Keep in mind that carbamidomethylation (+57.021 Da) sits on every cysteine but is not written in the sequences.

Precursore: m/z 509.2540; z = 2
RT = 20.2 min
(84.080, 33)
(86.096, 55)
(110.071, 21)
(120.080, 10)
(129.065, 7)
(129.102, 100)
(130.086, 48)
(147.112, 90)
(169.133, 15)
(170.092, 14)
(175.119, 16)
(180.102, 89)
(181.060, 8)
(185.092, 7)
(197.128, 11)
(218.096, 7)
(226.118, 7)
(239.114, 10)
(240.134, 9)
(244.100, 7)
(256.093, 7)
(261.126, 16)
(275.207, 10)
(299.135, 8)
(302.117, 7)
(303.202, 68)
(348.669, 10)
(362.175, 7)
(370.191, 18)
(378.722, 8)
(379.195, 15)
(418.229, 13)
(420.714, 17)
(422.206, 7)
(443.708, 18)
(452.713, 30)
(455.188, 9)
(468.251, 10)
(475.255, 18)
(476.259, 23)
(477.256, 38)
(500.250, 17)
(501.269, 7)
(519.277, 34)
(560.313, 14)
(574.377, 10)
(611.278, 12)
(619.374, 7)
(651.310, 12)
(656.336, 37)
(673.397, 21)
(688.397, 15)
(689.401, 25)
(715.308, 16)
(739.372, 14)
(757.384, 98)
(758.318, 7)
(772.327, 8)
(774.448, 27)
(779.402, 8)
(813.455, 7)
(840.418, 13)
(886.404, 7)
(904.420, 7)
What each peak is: 147.112 [y1 +K] | 303.202 [y3 +GV] | 418.229 [y4 +N(deam)] | 519.277 [y5 +T] | 656.336 [y6 +H] | 757.384 [y7 +T] | 379.195 [y7++] | 904.420 [y8 +M(ox)] | 452.713 [y8++] | 261.126 [b2 +LM(ox)] | 362.175 [b3 +T] | 715.308 [b6 +HTN(deam)] | 772.327 [b7 +G] | 129.102 [y1-H2O] | 130.086 [y1-NH3] | 501.269 [y5-H2O] | 739.372 [y7-H2O] | 370.191 [y7-H2O++] | 840.418 [y8-CH4SO] | 886.404 [y8-H2O] | 420.714 [y8-CH4SO++] | 443.708 [y8-H2O++] | 197.128 [b2-CH4SO] | 651.310 [b6-CH4SO] | 477.256 [prec-CH4SO++] | 500.250 [prec-H2O++] | 239.114 [internal TH] | 455.188 [internal THTN(deam)] | 84.080 [K-NH3 immonium] | 86.096 [L/I immonium] | 110.071 [H immonium]
First choice: LM(ox)THTN(deam)GVK 0.99
Modifications: oxidation on M2 and deamidation on N6 | Chemical formula: C42H72N12O15S | Calculated monoisotopic mass: 1016.4961 Da | Matched intensity: 66% | Cleavages seen: 8 of 8 | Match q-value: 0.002 | Observed mass: 1016.493 Da | Stretches of unproven order: none

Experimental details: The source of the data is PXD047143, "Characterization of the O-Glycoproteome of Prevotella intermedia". The specimen is from Prevotella intermedia ATCC 25611 = DSM 20706. Recorded for this sample: strain: ATCC 25611. Proteolysis: trypsin. Acquisition instrument: Orbitrap Fusion Lumos.